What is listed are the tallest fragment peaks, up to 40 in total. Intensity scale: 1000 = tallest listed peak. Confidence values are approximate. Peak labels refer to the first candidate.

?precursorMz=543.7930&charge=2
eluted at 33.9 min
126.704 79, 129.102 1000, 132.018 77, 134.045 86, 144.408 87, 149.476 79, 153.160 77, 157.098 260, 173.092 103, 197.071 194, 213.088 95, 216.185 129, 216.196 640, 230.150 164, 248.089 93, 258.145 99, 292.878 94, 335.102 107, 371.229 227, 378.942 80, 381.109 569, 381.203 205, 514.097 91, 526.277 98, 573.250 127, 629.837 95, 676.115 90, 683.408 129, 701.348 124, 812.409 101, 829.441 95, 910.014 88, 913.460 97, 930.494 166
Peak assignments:
129.10  a2
134.05  y1
157.10  b2
213.09  PD internal
230.15  a3
248.09  y2
258.15  b3
573.25  y5
701.35  y6
829.44  y7
913.46  y8-17
930.49  y8
Candidate: GVTKKPDLND, probability 0.99
Elemental formula: C46H79N13O17; Calculated monoisotopic mass: 1085.5717 Da; Intensity explained: 41%; Cleavages seen: 6 of 9; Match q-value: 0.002; Protein: Cytochrome b6-f complex subunit 4 (petD, P56774); Protein's organism: Arabidopsis thaliana; Neutral mass: 1085.571 Da; Cleavage: one end was not made by the enzyme

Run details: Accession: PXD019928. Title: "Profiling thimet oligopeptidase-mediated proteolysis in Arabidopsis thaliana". Sample: Arabidopsis thaliana. Recorded for this sample: strain: Col-0; material: leaf (rosette); time: 6 weeks; extract: TCA/acetone extract, SCX peptide enrichment. The protease used was trypsin. Recorded on Q Exactive HF-X.